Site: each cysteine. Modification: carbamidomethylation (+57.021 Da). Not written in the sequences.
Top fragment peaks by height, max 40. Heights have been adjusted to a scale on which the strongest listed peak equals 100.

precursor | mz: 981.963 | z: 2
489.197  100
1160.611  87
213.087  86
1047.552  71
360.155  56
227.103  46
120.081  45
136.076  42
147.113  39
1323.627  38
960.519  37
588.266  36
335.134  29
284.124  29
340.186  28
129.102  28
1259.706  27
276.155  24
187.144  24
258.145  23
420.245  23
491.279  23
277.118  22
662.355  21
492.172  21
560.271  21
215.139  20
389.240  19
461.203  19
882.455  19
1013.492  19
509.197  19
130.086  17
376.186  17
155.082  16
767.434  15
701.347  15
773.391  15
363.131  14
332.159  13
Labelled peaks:
y1	147.113
y4	420.245
y5	491.279
y7	767.434
y8	882.455
y9	1013.492
y11	1323.627
y1-H2O	129.102
y1-NH3	130.086
b5-H2O	509.197
internal-GPE	284.124
internal-PEL	340.186
imm F	120.081
imm Y	136.076
Likeliest peptide: ENGPELYFMDYLASSVK
Match probability: 0.90
Lower-ranked matches: none
Modified residues: none | Theoretical neutral mass: 1961.9081 Da | Share of listed intensity explained: 30% | Cleavages seen: 7 of 16 | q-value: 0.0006 | Residues whose order the peaks leave open: E1-L6, Y7-F8, Y11-L12, S14-V16

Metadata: The study covers Spodoptera frugiperda and Trichoplusia ni. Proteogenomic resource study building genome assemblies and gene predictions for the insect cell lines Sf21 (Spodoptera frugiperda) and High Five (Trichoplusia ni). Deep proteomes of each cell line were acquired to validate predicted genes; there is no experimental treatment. Sample conditions: strain: Sf21; material: cells; extract: tryptic peptides, high pH reversed-phase prefractionated; method: MaxQuant Andromeda peak list, HCD FTMS. Digestion protease: trypsin. Where isotope peaks gave a fragment's charge, it was converted to its singly charged m/z.